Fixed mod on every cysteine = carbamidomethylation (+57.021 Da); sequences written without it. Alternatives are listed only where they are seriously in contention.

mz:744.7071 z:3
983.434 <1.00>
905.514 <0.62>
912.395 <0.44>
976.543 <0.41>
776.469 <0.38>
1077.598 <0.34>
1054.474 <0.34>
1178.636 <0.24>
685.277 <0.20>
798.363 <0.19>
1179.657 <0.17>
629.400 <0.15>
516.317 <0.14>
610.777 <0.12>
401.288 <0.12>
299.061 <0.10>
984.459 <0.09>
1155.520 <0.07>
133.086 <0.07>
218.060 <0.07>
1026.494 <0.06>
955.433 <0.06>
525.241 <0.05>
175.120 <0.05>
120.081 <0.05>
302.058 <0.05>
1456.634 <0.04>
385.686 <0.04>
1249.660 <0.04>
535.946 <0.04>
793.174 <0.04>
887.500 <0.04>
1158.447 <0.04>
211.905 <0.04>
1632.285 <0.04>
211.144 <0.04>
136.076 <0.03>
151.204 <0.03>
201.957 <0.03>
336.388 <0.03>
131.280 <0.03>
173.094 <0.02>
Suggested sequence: (-17.03)-QREQCINAATTAEFIDLLR (confidence 0.99)
Mods: cyclisation to pyroglutamate on the N-terminus
Matched intensity: 80%
Organism: Trichoplusia ni
Precursor neutral mass: 2231.099 Da
Residues the ladder does not order: Q1-Q4
Assignments: 120.081 imm(F) | 173.094 int(AT) | 175.120 y(1) | 401.288 y(3) | 516.317 y(4) | 525.241 b(4) | 629.400 y(5) | 685.277 b(5) | 776.469 y(6) | 798.363 b(6) | 887.500 y(7)-H2O | 905.514 y(7) | 912.395 b(7) | 976.543 y(8) | 983.434 b(8) | 1054.474 b(9) | 1077.598 y(9) | 1155.520 b(10) | 1178.636 y(10) | 1249.660 y(11) | 1456.634 b(13)

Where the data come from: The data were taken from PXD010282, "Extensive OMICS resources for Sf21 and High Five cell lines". The study covers Spodoptera frugiperda and Trichoplusia ni. Proteins were subjected to digestion with trypsin. Note that fragments of known charge are reported as if singly charged.